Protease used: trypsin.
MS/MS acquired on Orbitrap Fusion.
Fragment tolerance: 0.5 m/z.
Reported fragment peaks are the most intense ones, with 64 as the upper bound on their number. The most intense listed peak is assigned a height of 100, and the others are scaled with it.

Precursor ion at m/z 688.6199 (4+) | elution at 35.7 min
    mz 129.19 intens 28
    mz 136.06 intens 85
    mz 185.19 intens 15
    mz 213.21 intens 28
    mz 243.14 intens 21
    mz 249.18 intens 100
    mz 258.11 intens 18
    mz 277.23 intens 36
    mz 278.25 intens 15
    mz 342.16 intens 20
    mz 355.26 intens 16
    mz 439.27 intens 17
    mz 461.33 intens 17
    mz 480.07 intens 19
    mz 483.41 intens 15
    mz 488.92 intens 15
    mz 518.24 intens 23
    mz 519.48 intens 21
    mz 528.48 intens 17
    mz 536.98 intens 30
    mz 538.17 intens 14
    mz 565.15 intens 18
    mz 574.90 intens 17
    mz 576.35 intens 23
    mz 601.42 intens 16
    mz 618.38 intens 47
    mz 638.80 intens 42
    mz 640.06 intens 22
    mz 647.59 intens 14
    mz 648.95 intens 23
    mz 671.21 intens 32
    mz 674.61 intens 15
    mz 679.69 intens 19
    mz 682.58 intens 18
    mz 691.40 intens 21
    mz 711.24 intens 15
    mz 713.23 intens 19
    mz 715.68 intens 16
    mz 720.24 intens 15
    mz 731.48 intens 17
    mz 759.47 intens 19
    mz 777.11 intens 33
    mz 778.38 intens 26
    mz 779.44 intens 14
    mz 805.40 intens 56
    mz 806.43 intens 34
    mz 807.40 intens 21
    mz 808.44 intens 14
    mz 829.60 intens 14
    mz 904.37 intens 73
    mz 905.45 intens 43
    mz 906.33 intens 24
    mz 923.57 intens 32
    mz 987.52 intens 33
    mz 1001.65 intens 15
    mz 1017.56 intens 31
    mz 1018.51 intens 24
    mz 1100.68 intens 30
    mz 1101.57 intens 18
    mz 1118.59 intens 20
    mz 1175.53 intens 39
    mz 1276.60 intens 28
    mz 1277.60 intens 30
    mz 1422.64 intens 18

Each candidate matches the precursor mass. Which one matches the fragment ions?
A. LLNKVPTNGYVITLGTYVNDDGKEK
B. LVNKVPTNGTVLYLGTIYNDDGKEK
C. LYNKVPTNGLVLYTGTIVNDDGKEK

The answer is LYNKVPTNGLVLYTGTIVNDDGKEK, option C. Matched b and y ion counts: 9 for A, 8 for B and 20 for C.

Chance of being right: 0.99
Annotated peaks: 249.18 [a(2)], 136.06 [imm Y], 904.37 [y(8)], 805.40 [y(7)], 618.38 [b(5)], 905.45 [y(8) M+1], 638.80 [y(12)(2+)], 1175.53 [y(11)], 277.23 [b(2)], 806.43 [y(7) M+1], 777.11 [y(14)(2+)], 987.52 [b(9)], 1017.56 [y(9)], 1100.68 [b(10)], 129.19 [y(1)-H2O], 1276.60 [y(12)], 1018.51 [y(9) M+1], 576.35 [y(5)], 691.40 [y(6)], 1118.59 [y(10)], 1101.57 [b(10) M+1], 258.11 [y(2)-H2O], 461.33 [y(4)], 601.42 [b(5)-NH3], 720.24 [y(13)(2+)]